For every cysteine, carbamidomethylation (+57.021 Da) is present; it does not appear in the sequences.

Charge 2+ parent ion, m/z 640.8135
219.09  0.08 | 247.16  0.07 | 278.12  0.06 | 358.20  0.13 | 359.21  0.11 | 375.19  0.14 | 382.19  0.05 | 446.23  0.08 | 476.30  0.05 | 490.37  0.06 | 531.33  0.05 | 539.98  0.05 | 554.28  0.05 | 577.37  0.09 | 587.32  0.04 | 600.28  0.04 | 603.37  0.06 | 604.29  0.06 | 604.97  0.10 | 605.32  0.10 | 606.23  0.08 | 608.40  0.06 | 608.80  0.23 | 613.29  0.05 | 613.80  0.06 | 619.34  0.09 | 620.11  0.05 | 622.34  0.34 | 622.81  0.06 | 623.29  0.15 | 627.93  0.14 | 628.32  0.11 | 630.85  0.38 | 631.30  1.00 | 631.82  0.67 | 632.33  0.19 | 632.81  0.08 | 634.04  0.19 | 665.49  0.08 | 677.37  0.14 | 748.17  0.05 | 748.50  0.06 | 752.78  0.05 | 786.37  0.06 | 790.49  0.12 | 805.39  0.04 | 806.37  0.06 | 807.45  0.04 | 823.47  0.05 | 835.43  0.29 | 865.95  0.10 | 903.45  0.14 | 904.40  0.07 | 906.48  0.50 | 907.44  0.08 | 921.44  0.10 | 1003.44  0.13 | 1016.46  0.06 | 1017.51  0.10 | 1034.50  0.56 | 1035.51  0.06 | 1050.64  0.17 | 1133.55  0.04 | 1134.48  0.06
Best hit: M(+15.99)VQASEDLLMK
Match confidence: 0.99
Modified residues: oxidation on M1
Chemical formula: C53H93N13O19S2
Matched intensity: 38%
Bonds covered: 8 of 10
Neutral mass: 1279.612 Da
Annotated peaks:
| m/z | ion |
|---|---|
| 219.09 | a_2 |
| 247.16 | b_2 |
| 278.12 | y_2 |
| 358.20 | b_3-NH3 |
| 375.19 | b_3 |
| 446.23 | b_4 |
| 619.34 | y_5 |
| 631.82 | p-H2O^2 |
| 748.50 | y_6 |
| 835.43 | y_7 |
| 906.48 | y_8 |
| 907.44 | y_8 13C |
| 1003.44 | b_9 |
| 1016.46 | y_9-H2O |
| 1017.51 | y_9-NH3 |
| 1034.50 | y_9 |
| 1035.51 | y_9 13C |
| 1133.55 | y_10 |
| 1134.48 | b_10 |

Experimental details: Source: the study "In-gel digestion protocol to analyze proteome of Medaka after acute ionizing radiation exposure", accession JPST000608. The proteins were cleaved with trypsin. Fragments were measured at unit resolution, so match them within 0.5 m/z.